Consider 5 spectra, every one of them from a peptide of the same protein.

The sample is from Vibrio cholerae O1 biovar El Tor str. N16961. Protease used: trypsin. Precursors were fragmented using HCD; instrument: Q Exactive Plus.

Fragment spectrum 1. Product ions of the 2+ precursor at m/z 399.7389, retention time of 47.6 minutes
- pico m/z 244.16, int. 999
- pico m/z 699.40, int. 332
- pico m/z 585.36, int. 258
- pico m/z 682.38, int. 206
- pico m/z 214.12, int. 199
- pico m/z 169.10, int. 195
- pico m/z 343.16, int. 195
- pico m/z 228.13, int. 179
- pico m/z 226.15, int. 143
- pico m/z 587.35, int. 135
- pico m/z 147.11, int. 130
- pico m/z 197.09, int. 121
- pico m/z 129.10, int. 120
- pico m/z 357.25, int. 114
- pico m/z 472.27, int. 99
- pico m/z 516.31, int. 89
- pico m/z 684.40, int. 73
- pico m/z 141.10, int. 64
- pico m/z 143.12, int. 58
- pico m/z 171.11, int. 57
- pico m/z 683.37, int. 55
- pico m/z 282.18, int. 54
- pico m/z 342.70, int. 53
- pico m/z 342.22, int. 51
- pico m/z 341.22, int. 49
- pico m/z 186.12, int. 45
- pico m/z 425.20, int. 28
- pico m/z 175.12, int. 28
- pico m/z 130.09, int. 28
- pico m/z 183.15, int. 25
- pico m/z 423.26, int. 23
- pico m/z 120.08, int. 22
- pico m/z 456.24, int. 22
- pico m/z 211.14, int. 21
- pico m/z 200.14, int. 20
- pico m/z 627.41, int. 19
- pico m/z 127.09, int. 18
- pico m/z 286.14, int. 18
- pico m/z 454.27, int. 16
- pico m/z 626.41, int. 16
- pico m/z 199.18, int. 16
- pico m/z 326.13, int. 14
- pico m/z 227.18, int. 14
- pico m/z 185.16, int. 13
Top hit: VNLDIPK - near certain
Assigned peaks:
147.11,y1 +K
244.16,y2 +P
357.25,y3 +I
472.27,y4 +D
585.36,y5 +L
699.40,y6 +N
214.12,b2 +VN
129.10,y1-H2O
130.09,y1-NH3
226.15,y2-H2O
454.27,y4-H2O
682.38,y6-NH3
197.09,b2-NH3
425.20,b4-NH3
186.12,a2
183.15,internal IP-CO
200.14,internal NL-CO
211.14,internal IP
228.13,internal NL
343.16,internal NLD
456.24,internal NLDI

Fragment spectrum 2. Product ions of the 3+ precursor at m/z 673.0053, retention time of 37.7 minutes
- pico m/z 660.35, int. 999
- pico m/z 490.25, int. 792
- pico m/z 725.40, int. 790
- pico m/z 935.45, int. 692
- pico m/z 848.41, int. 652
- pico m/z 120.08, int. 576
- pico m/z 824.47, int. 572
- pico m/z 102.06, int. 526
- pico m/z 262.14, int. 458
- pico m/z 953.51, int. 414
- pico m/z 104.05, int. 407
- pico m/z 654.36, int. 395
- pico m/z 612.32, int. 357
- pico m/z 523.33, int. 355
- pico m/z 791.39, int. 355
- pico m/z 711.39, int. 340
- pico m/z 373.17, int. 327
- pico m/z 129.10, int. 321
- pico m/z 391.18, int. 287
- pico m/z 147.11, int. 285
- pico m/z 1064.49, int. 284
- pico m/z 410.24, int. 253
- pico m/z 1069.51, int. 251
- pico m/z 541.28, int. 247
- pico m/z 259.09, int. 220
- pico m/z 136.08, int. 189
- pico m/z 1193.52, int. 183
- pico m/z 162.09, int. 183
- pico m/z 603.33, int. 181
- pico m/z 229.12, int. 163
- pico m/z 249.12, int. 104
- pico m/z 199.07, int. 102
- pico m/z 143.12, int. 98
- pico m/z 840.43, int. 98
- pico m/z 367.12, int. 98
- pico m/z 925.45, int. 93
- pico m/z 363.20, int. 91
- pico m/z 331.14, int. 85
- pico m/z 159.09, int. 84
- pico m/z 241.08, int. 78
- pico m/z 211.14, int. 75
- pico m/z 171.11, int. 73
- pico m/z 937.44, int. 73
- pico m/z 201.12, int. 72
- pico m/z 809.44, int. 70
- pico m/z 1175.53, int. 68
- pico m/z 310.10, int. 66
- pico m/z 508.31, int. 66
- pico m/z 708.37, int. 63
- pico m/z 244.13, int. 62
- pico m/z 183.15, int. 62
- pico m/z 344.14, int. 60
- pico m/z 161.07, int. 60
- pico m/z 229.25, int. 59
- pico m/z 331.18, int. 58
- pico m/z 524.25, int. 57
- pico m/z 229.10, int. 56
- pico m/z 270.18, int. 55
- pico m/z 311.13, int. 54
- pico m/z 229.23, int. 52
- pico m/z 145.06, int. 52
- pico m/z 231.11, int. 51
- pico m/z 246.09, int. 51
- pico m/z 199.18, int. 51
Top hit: IPLAQMAVEESGMGIVEDK - near certain
Assigned peaks:
147.11,y1 +K
262.14,y2 +D
391.18,y3 +E
490.25,y4 +V
603.33,y5 +I
660.35,y6 +G
791.39,y7 +M
848.41,y8 +G
935.45,y9 +S
1064.49,y10 +E
211.14,b2 +IP
523.33,b5 +LAQ
654.36,b6 +M
725.40,b7 +A
824.47,b8 +V
953.51,b9 +E
129.10,y1-H2O
244.13,y2-H2O
373.17,y3-H2O
1175.53,y11-H2O
708.37,b7-NH3
183.15,a2
143.12,internal AV-CO
145.06,internal SG
171.11,internal AV
201.12,internal VE-CO
229.12,internal VE
241.08,internal EE-H2O
246.09,internal GMG
259.09,internal EE
270.18,internal GIV
331.14,internal AQM
344.14,internal VED
410.24,internal PLAQ
541.28,internal PLAQM
612.32,internal PLAQMA
102.06,imm(E)
104.05,imm(M)

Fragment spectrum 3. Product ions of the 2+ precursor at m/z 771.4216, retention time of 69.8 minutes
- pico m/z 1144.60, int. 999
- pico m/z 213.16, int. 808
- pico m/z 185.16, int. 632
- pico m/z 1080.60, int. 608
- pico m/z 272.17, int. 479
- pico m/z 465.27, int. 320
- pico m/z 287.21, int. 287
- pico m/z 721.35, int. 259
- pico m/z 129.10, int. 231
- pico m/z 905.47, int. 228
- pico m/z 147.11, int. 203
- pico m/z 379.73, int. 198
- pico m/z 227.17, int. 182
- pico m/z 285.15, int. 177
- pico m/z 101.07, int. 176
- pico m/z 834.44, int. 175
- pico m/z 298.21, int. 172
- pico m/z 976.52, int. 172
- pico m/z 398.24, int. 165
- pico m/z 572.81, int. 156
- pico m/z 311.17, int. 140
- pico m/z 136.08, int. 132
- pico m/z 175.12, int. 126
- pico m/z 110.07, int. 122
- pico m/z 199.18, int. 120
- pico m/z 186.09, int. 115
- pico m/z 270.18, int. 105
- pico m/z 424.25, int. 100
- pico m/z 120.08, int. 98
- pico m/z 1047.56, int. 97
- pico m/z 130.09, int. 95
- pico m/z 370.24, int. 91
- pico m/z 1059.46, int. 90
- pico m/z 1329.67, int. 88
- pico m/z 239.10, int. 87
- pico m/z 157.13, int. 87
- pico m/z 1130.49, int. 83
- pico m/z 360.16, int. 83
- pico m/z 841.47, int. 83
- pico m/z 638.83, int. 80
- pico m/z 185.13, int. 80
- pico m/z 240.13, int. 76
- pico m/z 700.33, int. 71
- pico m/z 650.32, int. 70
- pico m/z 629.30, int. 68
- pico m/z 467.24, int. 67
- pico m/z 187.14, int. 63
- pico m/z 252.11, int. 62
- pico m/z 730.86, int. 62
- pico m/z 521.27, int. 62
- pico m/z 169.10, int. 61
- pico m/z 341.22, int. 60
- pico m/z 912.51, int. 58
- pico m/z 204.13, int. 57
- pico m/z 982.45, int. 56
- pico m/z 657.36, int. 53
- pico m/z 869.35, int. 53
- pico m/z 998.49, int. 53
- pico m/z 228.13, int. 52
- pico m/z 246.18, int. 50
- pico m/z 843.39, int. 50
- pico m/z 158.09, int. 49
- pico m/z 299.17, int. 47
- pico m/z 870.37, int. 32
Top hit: IVGQPAAAIAEM[Oxidation]AGVK - near certain
Assigned peaks:
147.11,y1 +K
246.18,y2 +V
521.27,y5 +M[Oxidation]AG
650.32,y6 +E
721.35,y7 +A
834.44,y8 +I
905.47,y9 +A
976.52,y10 +A
1047.56,y11 +A
1144.60,y12 +P
572.81,y12^2
1329.67,y14 +GQ
213.16,b2 +IV
270.18,b3 +G
398.24,b4 +Q
129.10,y1-H2O
130.09,y1-NH3
657.36,y7-CH4SO
912.51,y10-CH4SO
1080.60,y12-CH4SO
185.16,a2
370.24,a4
157.13,internal AI-CO
158.09,internal GQ-CO
169.10,internal PA
185.13,internal AI
186.09,internal GQ
228.13,internal AGV
240.13,internal PAA
285.15,internal VGQ
311.17,internal PAAA
424.25,internal PAAAI
101.07,imm(Q)

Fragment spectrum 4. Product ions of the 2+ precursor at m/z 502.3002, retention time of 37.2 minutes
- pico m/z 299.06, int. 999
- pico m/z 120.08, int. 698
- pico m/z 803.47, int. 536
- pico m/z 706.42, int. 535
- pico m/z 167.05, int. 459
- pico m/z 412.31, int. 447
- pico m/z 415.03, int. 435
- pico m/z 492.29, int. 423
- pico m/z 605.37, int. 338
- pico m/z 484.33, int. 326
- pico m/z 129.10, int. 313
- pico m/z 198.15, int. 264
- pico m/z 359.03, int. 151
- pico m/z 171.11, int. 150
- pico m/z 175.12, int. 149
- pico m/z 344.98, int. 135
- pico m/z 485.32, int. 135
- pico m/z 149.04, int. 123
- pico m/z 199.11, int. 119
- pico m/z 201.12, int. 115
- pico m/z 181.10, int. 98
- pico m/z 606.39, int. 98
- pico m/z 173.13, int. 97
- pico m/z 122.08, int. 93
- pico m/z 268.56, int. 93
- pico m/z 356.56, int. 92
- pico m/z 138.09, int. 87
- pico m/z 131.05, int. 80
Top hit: LSPTLGLFR - near certain
Assigned peaks:
175.12,y1 +R
492.29,y4 +GLF
605.37,y5 +L
706.42,y6 +T
803.47,y7 +P
201.12,b2 +LS
173.13,a2
120.08,imm(F)

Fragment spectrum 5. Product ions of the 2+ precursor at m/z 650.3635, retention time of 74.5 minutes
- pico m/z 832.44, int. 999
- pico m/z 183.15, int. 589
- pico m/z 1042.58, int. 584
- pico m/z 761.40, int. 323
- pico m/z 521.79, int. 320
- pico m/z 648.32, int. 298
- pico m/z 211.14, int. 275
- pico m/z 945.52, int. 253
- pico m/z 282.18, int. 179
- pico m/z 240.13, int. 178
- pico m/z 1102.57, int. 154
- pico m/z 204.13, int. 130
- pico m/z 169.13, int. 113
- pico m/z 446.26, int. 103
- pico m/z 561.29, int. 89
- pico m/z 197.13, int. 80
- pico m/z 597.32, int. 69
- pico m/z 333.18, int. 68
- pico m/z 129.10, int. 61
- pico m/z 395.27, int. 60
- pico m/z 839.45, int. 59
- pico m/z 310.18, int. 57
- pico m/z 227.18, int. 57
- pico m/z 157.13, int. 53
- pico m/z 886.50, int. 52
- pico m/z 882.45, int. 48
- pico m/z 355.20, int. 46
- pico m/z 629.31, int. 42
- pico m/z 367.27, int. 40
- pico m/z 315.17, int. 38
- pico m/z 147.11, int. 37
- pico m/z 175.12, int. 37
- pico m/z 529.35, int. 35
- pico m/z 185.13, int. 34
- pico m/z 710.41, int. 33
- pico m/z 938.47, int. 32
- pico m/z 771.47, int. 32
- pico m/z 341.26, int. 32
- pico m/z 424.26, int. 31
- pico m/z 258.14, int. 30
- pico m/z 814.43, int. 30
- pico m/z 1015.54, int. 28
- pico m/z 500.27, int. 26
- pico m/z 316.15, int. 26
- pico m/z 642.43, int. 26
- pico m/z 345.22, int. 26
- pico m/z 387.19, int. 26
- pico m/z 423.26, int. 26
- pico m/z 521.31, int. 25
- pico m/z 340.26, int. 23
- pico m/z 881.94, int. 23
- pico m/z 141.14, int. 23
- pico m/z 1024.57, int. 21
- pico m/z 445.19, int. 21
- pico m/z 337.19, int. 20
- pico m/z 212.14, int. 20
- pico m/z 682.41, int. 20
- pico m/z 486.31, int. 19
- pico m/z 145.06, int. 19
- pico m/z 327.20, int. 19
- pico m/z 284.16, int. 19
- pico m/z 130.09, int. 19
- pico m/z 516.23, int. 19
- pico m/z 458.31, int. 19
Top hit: GSLPIALSDLEGK - near certain
Assigned peaks:
147.11,y1 +K
204.13,y2 +G
333.18,y3 +E
446.26,y4 +L
561.29,y5 +D
648.32,y6 +S
761.40,y7 +L
832.44,y8 +A
945.52,y9 +I
1042.58,y10 +P
521.79,y10^2
145.06,b2 +GS
258.14,b3 +L
355.20,b4 +P
129.10,y1-H2O
130.09,y1-NH3
315.17,y3-H2O
316.15,y3-NH3
814.43,y8-H2O
1024.57,y10-H2O
240.13,b3-H2O
337.19,b4-H2O
521.31,b6-H2O
327.20,a4
157.13,internal IA-CO
183.15,internal LP-CO
185.13,internal IA
211.14,internal LP
282.18,internal PIA
387.19,internal ALSD
395.27,internal LPIA
445.19,internal SDLE
597.32,internal PIALSD

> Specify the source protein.
Aldehyde-alcohol dehydrogenase (VC_2033, Q9KQG5).

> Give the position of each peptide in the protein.
IPLAQMAVEESGMGIVEDK (47-65), IVGQPAAAIAEMAGVK (296-311), LSPTLGLFR (338-346), GSLPIALSDLEGK (466-478), VNLDIPK (806-812).

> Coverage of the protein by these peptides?
Coverage = 64/894 residues = 7%.